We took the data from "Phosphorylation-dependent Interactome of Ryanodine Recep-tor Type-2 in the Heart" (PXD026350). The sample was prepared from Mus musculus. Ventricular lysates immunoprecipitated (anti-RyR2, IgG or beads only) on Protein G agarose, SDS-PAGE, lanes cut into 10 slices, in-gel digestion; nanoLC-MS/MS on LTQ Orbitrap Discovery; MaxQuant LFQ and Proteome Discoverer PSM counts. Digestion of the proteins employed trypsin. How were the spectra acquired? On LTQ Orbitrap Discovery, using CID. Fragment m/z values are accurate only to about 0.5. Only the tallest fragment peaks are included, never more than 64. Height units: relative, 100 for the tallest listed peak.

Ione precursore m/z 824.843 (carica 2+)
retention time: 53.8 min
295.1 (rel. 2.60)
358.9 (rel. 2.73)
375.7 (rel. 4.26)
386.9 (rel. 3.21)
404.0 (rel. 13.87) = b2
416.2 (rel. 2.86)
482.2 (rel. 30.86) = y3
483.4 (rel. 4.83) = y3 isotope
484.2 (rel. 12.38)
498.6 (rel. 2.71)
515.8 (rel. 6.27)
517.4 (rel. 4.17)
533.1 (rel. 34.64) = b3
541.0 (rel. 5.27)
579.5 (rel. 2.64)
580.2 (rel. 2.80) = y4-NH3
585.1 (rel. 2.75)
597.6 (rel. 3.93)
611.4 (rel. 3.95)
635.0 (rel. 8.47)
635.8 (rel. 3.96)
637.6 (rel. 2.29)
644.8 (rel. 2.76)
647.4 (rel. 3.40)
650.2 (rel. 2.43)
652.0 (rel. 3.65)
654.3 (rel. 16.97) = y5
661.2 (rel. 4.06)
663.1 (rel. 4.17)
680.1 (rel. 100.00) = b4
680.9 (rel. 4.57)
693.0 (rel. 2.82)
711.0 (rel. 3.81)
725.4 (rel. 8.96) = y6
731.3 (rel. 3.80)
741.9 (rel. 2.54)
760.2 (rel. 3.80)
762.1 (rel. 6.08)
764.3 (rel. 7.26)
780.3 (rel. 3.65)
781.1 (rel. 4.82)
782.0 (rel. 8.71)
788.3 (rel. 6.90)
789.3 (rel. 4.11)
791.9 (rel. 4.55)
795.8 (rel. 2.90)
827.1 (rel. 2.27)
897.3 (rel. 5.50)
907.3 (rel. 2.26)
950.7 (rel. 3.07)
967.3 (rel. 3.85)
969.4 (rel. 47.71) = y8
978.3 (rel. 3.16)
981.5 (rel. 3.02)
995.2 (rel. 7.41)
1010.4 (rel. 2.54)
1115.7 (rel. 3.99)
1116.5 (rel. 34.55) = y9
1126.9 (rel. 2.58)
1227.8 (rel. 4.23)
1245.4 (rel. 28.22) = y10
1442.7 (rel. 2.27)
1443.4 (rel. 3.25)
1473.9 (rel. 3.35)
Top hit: (cam)-C(cam)WEFFPAGDC(cam)FR
How sure: fair, 75%
Observed mass: 1647.671 Da